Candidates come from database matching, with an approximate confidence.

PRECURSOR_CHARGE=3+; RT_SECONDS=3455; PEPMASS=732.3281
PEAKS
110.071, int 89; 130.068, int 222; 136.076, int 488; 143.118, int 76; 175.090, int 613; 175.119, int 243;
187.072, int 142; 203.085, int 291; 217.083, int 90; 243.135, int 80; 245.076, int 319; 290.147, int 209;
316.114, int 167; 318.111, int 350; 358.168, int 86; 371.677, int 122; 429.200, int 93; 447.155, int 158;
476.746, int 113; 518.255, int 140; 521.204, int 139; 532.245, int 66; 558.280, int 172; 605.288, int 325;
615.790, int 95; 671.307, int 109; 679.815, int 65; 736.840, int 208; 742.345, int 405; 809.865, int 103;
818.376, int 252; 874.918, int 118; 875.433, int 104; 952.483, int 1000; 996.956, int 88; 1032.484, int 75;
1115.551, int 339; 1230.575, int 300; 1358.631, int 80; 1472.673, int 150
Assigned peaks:
175.119 → y1 +R
290.147 → y2 +D
518.255 → y4 +VE
605.288 → y5 +S
742.345 → y6 +H
371.677 → y6 2+
952.483 → y8 +PI
476.746 → y8 2+
1115.551 → y9 +Y
558.280 → y9 2+
1230.575 → y10 +D
615.790 → y10 2+
1358.631 → y11 +Q
679.815 → y11 2+
1472.673 → y12 +N
736.840 → y12 2+
818.376 → y13 2+ +Y
874.918 → y14 2+ +L
996.956 → y16 2+ +DE
1032.484 → y17 2+ +A
203.085 → b2 +MA
318.111 → b3 +D
447.155 → b4 +E
671.307 → y11-NH3 2+
809.865 → y13-NH3 2+
175.090 → a2
187.072 → internal AD
217.083 → internal DE-CO
243.135 → internal EL
245.076 → internal DE
316.114 → internal ADE
429.200 → internal ADEL
110.071 → Imm-H
136.076 → Imm-Y
Hits:
1) MADELYNQDYPIHSVEDR	0.99
Formula: C94H139N25O34S
Calculated monoisotopic mass: 2193.9637 Da
Intensity explained: 92%
Protein: Glycine amidinotransferase, mitochondrial (GATM, P50440)
Protein's organism: Homo sapiens
Neutral mass: 2193.962 Da
Cleavage: one end was not made by the enzyme

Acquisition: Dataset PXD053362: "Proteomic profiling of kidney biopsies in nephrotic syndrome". Sample from Homo sapiens. Kidney biopsies from children and adults with idiopathic nephrotic syndrome, classified as minimal change disease or focal segmental glomerulosclerosis across three age groups, were laser-microdissected into glomeruli and tubulointerstitium and analysed by label-free proteomics. The aim was to find proteomic patterns related to histological pattern and age. Recorded for this sample: material: laser-microdissected kidney biopsy tissue (FFPE); clinical group: idiopathic nephrotic syndrome. enzyme=trypsin. Acquisition details: instrument Orbitrap Exploris 480, fragmentation HCD.